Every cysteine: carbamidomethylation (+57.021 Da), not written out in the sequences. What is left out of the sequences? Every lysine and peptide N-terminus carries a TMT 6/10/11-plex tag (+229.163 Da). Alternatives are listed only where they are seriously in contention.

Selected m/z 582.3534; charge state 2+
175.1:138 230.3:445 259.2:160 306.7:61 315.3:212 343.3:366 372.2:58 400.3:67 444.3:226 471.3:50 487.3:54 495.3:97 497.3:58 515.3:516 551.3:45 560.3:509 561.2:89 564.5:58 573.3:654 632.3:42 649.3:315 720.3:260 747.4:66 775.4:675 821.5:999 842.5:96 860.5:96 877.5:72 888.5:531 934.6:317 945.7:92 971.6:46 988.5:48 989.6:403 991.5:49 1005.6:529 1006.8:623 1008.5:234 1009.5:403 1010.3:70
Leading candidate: LTAPYITR
How sure: 0.99
Bonds covered: 6 of 7; Organism: Paratrimastix pyriformis; Residues whose order the peaks leave open: P4-Y5
Peak labels: 175.1 [y1]; 259.2 [y2-NH3]; 315.3 [a1]; 343.3 [b1]; 372.2 [y3-NH3]; 444.3 [b2]; 487.3 [a3]; 497.3 [b3-H2O]; 515.3 [b3]; 573.3 [prec-H2O^2]; 632.3 [y5-NH3]; 649.3 [y5]; 720.3 [y6]; 747.4 [a5]; 775.4 [b5]; 821.5 [y7]; 860.5 [a6]; 888.5 [b6]; 971.6 [b7-H2O]; 989.6 [b7]

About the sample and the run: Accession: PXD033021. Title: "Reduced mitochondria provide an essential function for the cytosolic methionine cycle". Derived from Paratrimastix pyriformis. The sample: material: cells; tmt channels: differential centrifugation subcellular fractions (LOPIT). Proteins were digested with trypsin. Recorded with CID fragmentation (instrument: Orbitrap Fusion). Expect fragment mass errors of up to 0.5 m/z.